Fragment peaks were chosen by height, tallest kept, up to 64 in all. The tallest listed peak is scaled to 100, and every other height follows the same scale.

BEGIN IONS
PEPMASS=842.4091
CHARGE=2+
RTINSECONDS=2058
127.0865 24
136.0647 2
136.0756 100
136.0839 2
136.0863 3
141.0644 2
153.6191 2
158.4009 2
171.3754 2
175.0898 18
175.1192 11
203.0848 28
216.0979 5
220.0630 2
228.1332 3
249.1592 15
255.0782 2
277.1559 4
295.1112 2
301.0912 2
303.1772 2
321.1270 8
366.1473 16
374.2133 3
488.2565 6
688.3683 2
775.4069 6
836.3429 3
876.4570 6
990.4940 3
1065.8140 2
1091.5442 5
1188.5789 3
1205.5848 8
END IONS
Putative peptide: AMYINTNTSSLNAQR, high
PTMs: none; Formula: C69H114N22O25S; Precursor error: -0.6 ppm; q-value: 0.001; Measured neutral mass: 1682.804 Da; Order not fixed by the main ion series: A1-M2, S10-L11
Assignments:
y1	175.1192
y2	303.1772
y3	374.2133
y4	488.2565
y6	688.3683
y7	775.4069
y8	876.4570
y9	990.4940
y10	1091.5442
y11	1205.5848
b2	203.0848
b3	366.1473
a2	175.0898
NT internal	216.0979
IN internal	228.1332
YI-CO internal	249.1592
YI internal	277.1559
MY internal	295.1112
imm(Y)	136.0756

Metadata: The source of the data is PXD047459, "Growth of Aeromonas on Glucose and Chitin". Organisms in this study: Aeromonas bestiarum and Aeromonas rivuli. Sample conditions: strain: DSM 13956; material: culture supernatant (secretome); medium: M9 minimal medium with amorphous chitin 0.5 g/L. Proteins were digested with trypsin. For these measurements the instrument was Q Exactive HF and fragmentation was done by HCD.